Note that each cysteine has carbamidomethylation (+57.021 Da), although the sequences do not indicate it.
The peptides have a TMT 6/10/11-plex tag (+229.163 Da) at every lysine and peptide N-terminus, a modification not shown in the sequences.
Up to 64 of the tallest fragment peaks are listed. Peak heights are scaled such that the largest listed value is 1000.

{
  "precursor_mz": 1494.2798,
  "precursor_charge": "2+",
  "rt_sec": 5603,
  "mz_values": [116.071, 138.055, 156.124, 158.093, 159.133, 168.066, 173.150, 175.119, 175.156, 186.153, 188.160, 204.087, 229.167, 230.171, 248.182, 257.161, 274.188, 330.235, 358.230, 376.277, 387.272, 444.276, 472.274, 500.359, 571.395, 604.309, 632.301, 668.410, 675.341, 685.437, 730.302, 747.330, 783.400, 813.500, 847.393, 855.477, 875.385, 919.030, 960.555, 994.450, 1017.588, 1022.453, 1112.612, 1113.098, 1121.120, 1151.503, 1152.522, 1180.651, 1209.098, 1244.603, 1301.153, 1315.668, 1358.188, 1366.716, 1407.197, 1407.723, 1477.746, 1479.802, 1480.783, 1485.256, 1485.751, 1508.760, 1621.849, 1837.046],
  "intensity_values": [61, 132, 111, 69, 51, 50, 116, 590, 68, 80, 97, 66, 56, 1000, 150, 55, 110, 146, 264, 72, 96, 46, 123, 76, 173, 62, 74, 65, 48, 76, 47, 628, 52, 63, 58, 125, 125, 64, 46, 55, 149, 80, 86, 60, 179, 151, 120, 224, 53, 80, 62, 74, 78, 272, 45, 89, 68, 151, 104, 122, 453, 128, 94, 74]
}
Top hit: QNCDQFEKLGEYGFQNALIVR - 0.99
Modifications: only the fixed ones | Molecular formula: C127[13C]8H209N33[15N]2O39S | Explained intensity: 77% | Cleavages seen: 19 of 20 | Neutral mass: 2986.545 Da
Identified fragments:
intact tag	230.171
b(4)	747.330
y(1)	175.119
precursor-NH3^2	1485.751
y(12)	1366.716
b(1)	358.230
y(10)	1180.651
y(17)^2	1121.120
y(5)	571.395
b(7)	1151.503
y(13)	1479.802
y(9)	1017.588
a(1)	330.235
b(8)	1508.760
b(5)	875.385
b(2)	472.274
precursor-H2O^2	1485.256
y(2)	274.188
y(3)	387.272
b(9)	1621.849
y(17)-NH3^2	1112.612
b(6)	1022.453
b(17)^2	1244.603
y(6)	685.437
y(4)	500.359
y(14)	1837.046
y(20)^2	1315.668
b(3)	632.301
y(1)-NH3	158.093
y(6)-NH3	668.410
y(14)^2	919.030
y(7)	813.500
b(18)^2	1301.153
a(3)	604.309
a(5)	847.393
y(2)-NH3	257.161
b(16)^2	1209.098
y(12)-NH3^2	675.341
b(4)-NH3	730.302
y(8)	960.555
a(2)	444.276

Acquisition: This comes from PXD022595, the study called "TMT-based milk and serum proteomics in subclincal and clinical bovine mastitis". Sample origin: Bos taurus. Conditions of this sample: material: serum. Proteolysis was carried out with trypsin. The data come from Q Exactive.